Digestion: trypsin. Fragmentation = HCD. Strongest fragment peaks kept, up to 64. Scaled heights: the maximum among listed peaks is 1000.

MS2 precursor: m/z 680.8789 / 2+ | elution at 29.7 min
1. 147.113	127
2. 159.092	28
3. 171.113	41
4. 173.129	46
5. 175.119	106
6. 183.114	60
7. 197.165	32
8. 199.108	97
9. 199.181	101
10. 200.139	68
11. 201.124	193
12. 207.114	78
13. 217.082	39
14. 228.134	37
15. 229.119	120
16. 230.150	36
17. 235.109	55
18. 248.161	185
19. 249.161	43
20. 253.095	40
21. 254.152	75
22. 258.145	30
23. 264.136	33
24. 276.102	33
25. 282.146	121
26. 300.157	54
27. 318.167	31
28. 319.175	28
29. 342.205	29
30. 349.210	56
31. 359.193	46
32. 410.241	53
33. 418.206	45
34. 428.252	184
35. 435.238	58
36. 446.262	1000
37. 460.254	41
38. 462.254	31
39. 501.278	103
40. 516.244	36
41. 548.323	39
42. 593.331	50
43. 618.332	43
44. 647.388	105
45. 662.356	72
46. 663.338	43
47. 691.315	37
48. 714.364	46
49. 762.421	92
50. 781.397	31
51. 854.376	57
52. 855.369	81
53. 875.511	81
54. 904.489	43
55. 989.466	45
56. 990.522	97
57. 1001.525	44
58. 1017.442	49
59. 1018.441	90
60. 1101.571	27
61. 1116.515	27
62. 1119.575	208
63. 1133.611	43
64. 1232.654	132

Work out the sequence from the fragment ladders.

With m/z 680.8789 and charge 2+, the precursor has a neutral mass of 1359.743 Da.

y ladder from the C-terminus, baseline water + proton = 19.018:
y1 175.119: +156.101 = R
y3 435.238: +260.119 = possibly L/I + M(+15.99), or P + Y (order not shown)
y4 548.323: +113.085 = L/I
y5 647.388: +99.065 = V
y6 762.421: +115.033 = D
y7 875.511: +113.090 = L/I
y8 990.522: +115.011 = D
y9 1119.575: +129.053 = E
y10 1232.654: +113.079 = L/I
Final y -> MH+: 128.10 = K

What the steps support is KLEDLDVL[260.119]R; they leave the rest open. Any L could be I.

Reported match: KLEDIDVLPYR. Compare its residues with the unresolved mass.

260.119: PY, 260.116 by calculation
Total: 1359.740 Da calculated, 1359.743 Da from the precursor.

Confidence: confident
Explained peaks: 1119.58 = y9, 1232.65 = y10, 175.12 = y1, 647.39 = y5, 990.52 = y8, 762.42 = y6, 875.51 = y7, 435.24 = y3, 714.36 = b6, 418.21 = y3-NH3, 548.32 = y4, 1101.57 = y9-H2O